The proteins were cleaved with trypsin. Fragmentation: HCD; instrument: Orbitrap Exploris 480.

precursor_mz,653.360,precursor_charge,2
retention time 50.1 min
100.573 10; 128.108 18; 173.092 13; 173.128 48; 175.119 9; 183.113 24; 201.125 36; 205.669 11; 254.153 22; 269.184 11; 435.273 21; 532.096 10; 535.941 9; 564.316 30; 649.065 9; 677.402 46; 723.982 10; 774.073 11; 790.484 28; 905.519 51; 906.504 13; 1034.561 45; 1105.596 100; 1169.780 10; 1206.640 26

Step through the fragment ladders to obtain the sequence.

The precursor has m/z 653.360 and charge 2+, which gives a neutral mass of 1304.705 Da.

The y series goes from the C-terminus, and its starting value is water plus a proton (19.018):
y1 175.119: +156.101 = R
y3 435.273: +260.154 = maybe F + L/I; order not shown
y4 564.316: +129.043 = perhaps E
y5 677.402: +113.086 = L/I
y6 790.484: +113.082 = L/I
y7 905.519: +115.035 = D
y8 1034.561: +129.042 = E
y9 1105.596: +71.035 = A
y10 1206.640: +101.044 = T
From the last y ion to the intact peptide (MH+): 99.07 = V

Combined: VTAEDLL[gap 129.043][gap 260.154]R. These steps give only the mass of each gap. Leu and Ile weigh the same, so both are written L.

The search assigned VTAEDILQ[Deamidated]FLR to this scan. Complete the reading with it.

- Q[Deamidated]: calculated 129.043, observed 129.043
- FL: calculated 260.152, observed 260.154
Its calculated mass is 1304.698 Da, and the precursor gives 1304.705.

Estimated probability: 0.99
Peak identities: 173.092 -> int. TA, 173.128 -> a_2, 175.119 -> y_1, 183.113 -> b_2-H2O, 201.125 -> b_2, 254.153 -> b_3-H2O, 435.273 -> y_3, 564.316 -> y_4, 677.402 -> y_5, 790.484 -> y_6, 905.519 -> y_7, 1034.561 -> y_8, 1105.596 -> y_9, 1206.640 -> y_10